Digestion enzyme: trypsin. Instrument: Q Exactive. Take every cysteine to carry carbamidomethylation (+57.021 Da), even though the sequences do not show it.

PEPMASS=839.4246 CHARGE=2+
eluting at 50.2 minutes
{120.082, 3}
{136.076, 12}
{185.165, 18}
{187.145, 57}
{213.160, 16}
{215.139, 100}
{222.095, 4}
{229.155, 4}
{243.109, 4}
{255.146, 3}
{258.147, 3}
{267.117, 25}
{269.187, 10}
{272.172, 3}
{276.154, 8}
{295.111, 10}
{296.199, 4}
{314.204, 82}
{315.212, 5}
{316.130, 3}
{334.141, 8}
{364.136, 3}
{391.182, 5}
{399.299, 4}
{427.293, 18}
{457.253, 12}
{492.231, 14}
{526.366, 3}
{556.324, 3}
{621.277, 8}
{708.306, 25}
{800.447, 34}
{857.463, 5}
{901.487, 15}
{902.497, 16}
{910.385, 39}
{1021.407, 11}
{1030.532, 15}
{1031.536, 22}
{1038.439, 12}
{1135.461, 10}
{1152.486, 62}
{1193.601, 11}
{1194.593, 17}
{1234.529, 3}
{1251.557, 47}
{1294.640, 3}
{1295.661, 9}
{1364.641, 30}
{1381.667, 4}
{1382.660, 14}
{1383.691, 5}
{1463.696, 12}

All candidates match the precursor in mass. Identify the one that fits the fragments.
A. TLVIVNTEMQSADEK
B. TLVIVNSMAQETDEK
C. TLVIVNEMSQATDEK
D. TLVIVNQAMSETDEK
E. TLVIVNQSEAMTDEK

TLVIVNQAMSETDEK, choice D.

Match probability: 0.99
Peaks accounted for:
276.154: y2
391.182: y3
492.231: y4
621.277: y5
708.306: y6
910.385: y8
1038.439: y9
1152.486: y10
1251.557: y11
1364.641: y12
1463.696: y13
215.139: b2
314.204: b3
427.293: b4
526.366: b5
258.147: y2-H2O
1021.407: y9-NH3
1135.461: y10-NH3
1234.529: y11-NH3
296.199: b3-H2O
187.145: a2
399.299: a4
185.165: int(LV-CO)
213.160: int(LV)
243.109: int(NQ)